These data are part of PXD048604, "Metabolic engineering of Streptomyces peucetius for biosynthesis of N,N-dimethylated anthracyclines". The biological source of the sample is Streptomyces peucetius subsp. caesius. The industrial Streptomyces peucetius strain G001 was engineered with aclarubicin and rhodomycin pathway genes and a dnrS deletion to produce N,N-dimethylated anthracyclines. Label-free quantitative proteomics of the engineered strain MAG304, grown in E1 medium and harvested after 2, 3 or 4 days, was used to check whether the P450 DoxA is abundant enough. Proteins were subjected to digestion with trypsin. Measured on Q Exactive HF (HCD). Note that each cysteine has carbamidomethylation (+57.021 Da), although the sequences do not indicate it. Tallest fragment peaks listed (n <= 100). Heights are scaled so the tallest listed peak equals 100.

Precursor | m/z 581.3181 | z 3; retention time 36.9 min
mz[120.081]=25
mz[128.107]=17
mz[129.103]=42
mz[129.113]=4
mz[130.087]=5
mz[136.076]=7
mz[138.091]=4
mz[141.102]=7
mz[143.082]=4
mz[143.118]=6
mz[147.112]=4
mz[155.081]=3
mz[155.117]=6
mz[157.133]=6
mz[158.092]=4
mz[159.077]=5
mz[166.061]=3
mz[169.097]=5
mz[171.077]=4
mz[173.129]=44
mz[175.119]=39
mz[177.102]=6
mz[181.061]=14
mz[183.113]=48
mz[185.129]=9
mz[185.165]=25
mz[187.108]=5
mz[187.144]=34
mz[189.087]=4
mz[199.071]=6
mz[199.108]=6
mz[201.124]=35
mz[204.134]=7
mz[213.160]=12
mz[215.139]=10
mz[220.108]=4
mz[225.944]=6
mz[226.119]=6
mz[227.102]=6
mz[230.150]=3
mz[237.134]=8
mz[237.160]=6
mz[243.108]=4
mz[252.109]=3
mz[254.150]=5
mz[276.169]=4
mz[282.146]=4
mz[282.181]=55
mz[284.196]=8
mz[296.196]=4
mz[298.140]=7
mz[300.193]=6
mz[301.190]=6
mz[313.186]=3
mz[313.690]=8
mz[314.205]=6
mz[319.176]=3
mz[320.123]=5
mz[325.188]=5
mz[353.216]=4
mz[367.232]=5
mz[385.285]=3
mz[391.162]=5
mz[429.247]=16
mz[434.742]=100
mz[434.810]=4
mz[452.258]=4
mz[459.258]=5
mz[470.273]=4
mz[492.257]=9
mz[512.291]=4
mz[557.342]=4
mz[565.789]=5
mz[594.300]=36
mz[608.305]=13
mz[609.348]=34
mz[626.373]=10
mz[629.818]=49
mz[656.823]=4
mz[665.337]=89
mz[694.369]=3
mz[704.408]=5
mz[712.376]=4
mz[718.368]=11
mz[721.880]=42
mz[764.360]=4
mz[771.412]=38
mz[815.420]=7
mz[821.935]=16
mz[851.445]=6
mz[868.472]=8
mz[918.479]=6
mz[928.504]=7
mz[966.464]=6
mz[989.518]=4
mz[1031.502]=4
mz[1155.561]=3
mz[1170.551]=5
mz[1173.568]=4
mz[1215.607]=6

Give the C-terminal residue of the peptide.
Arginine, symbol R.

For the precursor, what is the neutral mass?
1740.932 Da, calculated as (m/z − 1.00728) × 3.

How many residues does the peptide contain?
17 amino acid residues.

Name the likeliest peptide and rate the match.
1. VTVIAAGFDGGQPPTRR | 99%

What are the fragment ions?
  120.081 imm F
  129.113 imm R
  143.082 AA internal
  157.133 IA-CO internal
  158.092 y1-NH3
  173.129 a2
  175.119 y1
  183.113 b2-H2O
  185.129 IA internal
  185.165 VI-CO internal
  199.108 PT internal
  201.124 b2
  213.160 VI internal
  226.119 QP internal
  243.108 GGQ internal
  282.181 b3-H2O
  284.196 VIA internal
  296.196 TVI-H2O internal
  300.193 b3
  313.186 IAAG internal
  313.690 y5(2+)
  314.205 TVI internal
  320.123 GFD internal
  391.162 AGFD internal
  434.742 y8(2+)
  492.257 y9(2+)
  512.291 y4-NH3
  565.789 y10(2+)
  594.300 y11(2+)
  609.348 y5-NH3
  626.373 y5
  629.818 y12(2+)
  656.823 y13-NH3(2+)
  665.337 y13(2+)
  721.880 y14(2+)
  771.412 y15(2+)
  821.935 y16(2+)
  851.445 y8-NH3
  868.472 y8